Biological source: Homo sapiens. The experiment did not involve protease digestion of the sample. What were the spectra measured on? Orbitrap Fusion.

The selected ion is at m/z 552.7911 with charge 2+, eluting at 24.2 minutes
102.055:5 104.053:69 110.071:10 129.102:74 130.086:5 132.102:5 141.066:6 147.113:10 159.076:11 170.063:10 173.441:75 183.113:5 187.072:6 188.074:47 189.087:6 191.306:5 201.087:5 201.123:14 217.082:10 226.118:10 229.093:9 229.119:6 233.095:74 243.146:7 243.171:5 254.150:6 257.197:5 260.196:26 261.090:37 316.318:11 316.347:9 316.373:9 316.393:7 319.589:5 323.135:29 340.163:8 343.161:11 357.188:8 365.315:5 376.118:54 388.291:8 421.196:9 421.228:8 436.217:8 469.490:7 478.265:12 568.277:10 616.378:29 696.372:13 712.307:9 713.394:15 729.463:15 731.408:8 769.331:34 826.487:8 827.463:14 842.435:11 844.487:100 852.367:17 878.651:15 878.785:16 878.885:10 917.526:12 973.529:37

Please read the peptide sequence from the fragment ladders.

The precursor at m/z 552.7911, charge 2+, has a neutral mass of 1103.568 Da.

From a start of water plus a proton (19.018), the y ions read from the C-terminal end:
y1 132.102: +113.084 = L/I
y2 260.196: +128.094 = K
y3 388.291: +128.095 = K
y5 616.378: +228.087 = a gap that fits M + P, or N + N (order open)
y6 729.463: +113.085 = L/I
y7 844.487: +115.024 = D
y8 973.529: +129.042 = E
Between the last y ion and the whole peptide (MH+): 131.05 = M

From the N-terminus, the b series, with one proton (1.007) as its origin:
b2 261.090: +260.083 = a gap that fits E + M (order open)
b3 376.118: +115.028 = D

The steps fix MEDL<gap 228.087>KKL, where a mass stands for residues that they leave open. L is written for L/I.

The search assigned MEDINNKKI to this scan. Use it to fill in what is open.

NN accounts for the 228.087 gap (calc. 228.086).
Total: 1103.564 Da calculated, 1103.568 Da from the precursor.

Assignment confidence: high
Explained peaks:
132.102 y(1)
260.196 y(2)
388.291 y(3)
616.378 y(5)
729.463 y(6)
844.487 y(7)
973.529 y(8)
261.090 b(2)
376.118 b(3)
243.171 y(2)-NH3
826.487 y(7)-H2O
827.463 y(7)-NH3
478.265 y(8)-H2O^2
233.095 a(2)
201.123 int. DI-CO
229.093 int. NN
229.119 int. DI
243.146 int. NK
257.197 int. KK
343.161 int. DIN
357.188 int. NNK
102.055 imm(E)
104.053 imm(M)